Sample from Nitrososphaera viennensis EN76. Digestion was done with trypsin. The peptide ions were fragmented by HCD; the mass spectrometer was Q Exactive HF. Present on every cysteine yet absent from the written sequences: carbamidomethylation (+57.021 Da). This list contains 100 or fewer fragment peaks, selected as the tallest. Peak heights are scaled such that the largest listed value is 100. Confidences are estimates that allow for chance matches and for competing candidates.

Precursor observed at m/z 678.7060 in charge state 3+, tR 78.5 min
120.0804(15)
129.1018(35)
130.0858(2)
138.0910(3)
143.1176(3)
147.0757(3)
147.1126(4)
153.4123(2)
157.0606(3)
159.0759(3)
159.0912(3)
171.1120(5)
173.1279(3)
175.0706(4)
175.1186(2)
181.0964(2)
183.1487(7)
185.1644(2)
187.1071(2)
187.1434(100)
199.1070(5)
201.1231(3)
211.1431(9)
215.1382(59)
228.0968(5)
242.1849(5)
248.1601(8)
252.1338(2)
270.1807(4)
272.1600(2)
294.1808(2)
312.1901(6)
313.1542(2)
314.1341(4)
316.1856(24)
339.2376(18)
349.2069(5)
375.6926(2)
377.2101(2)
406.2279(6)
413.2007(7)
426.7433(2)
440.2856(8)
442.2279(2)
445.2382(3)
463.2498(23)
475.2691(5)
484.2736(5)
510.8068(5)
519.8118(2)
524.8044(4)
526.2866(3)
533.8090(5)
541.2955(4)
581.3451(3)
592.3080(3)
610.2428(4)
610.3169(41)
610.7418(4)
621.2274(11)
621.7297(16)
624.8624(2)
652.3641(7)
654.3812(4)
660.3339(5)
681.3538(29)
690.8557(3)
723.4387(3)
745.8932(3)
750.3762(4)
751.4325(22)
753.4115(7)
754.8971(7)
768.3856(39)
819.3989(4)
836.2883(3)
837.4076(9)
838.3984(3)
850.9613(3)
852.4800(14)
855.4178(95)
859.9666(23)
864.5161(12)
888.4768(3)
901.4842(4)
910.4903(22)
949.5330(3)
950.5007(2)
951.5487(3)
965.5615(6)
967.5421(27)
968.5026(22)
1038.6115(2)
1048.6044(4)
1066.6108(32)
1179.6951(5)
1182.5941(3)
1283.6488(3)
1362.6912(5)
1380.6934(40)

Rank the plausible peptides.
TLTPLKPTDVLSSAFGGTTK 99%

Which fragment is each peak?
120.0804 imm F, 129.1018 y1-H2O, 130.0858 y1-NH3, 147.0757 int(SS-CO), 147.1126 y1, 157.0606 int(SS-H2O), 159.0759 int(SA), 171.1120 int(TP-CO), 173.1279 int(LS-CO), 175.0706 int(SS), 181.0964 int(TP-H2O), 183.1487 int(PL-CO), 187.1434 a2, 199.1070 int(TP), 201.1231 int(LS), 211.1431 int(PL), 215.1382 b2, 242.1849 int(LK), 248.1601 y2, 294.1808 int(LTP-H2O), 312.1901 int(LTP), 314.1341 int(PTD), 316.1856 b3, 339.2376 int(PLK), 349.2069 y3, 375.6926 y8-H2O++, 406.2279 y4, 413.2007 int(PTDV), 440.2856 int(TPLK), 442.2279 int(KPTD), 445.2382 y5-H2O, 463.2498 y5, 475.2691 b9-H2O++, 484.2736 b9++, 524.8044 b10-H2O++, 526.2866 int(PTDVL), 533.8090 b10++, 581.3451 b11-H2O++, 592.3080 y6-H2O, 610.3169 y6, 624.8624 b12-H2O++, 652.3641 int(PLKPTD), 681.3538 y7, 690.8557 y14++, 745.8932 y15-H2O++, 750.3762 y8-H2O, 754.8971 y15++, 768.3856 y8, 837.4076 y9-H2O, 838.3984 y9-NH3, 850.9613 y17-H2O++, 855.4178 y9, 859.9666 y17++, 901.4842 y18-H2O++, 910.4903 y18++, 949.5330 b9-H2O, 967.5421 b9, 968.5026 y10, 1038.6115 a10, 1048.6044 b10-H2O, 1066.6108 b10, 1179.6951 b11, 1182.5941 y12, 1283.6488 y13, 1362.6912 y14-H2O, 1380.6934 y14

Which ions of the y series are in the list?
y1, y2, y3, y4, y5, y6, y7, y8, y9, y10, y12, y13, y14, y15, y17 and y18.

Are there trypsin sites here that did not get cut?
No, none.